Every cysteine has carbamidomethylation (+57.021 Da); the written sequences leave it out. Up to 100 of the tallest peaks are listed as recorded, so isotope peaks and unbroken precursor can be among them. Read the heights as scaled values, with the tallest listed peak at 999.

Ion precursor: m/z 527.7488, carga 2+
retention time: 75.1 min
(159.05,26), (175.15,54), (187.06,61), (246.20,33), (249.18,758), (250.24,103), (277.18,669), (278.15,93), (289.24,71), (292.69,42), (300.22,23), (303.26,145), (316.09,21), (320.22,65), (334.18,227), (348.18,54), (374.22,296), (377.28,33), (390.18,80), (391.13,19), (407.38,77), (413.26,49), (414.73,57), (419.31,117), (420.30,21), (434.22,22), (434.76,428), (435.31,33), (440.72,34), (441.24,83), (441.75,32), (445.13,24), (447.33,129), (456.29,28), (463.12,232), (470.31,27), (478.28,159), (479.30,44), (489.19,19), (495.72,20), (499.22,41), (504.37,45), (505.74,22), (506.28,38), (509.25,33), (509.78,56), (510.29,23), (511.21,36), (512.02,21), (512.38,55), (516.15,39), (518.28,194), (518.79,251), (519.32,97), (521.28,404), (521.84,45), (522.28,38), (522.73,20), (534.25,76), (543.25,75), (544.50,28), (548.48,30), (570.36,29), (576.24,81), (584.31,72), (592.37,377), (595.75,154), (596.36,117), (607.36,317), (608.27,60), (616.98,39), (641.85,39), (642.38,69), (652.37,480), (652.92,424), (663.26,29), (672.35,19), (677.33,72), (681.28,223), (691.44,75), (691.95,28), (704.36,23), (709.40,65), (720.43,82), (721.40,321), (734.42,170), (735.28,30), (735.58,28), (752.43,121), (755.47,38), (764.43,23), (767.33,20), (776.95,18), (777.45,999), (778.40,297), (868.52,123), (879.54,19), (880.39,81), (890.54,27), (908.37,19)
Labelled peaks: a2 = 159.05; y1 = 175.15; b2 = 187.06; y2 = 303.26; b3-H2O = 316.09; b3 = 334.18; y3 = 374.22; y7(2+) = 434.76; b4-H2O = 445.13; b4 = 463.12; a5 = 506.28; b5-H2O = 516.15; precursor-H2O(2+) = 518.79; y4 = 521.28; b5 = 534.25; y5 = 592.37; b6-H2O = 663.26; b6 = 681.28; y6-NH3 = 704.36; y6 = 721.40; b7-H2O = 734.42; b7-H2O isotope = 735.28; b7 = 752.43; y7 = 868.52; b8 = 880.39
What it could be:
- DAFEAFAQR, 99%
Chemical formula: C47H67N13O15
Monoisotopic mass: 1053.4880 Da
Precursor mass error: -4.7 ppm
Bonds covered: 7 of 8
Measured neutral mass: 1053.483 Da

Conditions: The material is from Prymnesium parvum. The sample: strain: 12B1; material: lyophilized cell pellet; extract: tryptic peptides (urea/SDS lysate). Proteins were proteolysed with trypsin. Instrument and fragmentation method: Orbitrap Fusion, CID. Fragments were measured at unit resolution, so match them within 0.5 m/z.